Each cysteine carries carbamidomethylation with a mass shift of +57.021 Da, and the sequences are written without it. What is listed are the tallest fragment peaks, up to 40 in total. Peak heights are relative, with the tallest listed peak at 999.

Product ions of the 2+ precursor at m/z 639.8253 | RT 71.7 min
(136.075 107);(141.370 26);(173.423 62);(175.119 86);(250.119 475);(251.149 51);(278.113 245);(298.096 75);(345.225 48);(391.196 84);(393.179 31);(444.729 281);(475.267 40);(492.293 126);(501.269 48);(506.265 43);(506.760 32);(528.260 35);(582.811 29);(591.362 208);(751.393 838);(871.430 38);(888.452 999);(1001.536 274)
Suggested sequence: NYIHCVFGIR
Estimated probability: 99%
Modified residues: only the fixed ones
Elemental formula: C58H87N17O14S
Calculated mass: 1277.6339 Da
Precursor mass error: +1.7 ppm
Share of listed intensity explained: 95%
Bonds covered: 7 of 9
From protein: Sestrin-2 (SESN2, P58004)
Position in protein: 395-404
Organism: Homo sapiens
Residues the ladder does not order: N1-Y2, G8-I9
Peak annotations:
ion	m/z
immonium Y	136.075
y1	175.119
a2	250.119
IH internal	251.149
b2	278.113
HC internal	298.096
y3	345.225
b3	391.196
y7++	444.729
y4-NH3	475.267
y4	492.293
y8++	501.269
b4	528.260
y5	591.362
y6	751.393
y7-NH3	871.430
y7	888.452
y8	1001.536

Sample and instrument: The sample was taken from Homo sapiens. Digestion of the proteins employed trypsin. Fragmentation: HCD; instrument: Orbitrap Fusion.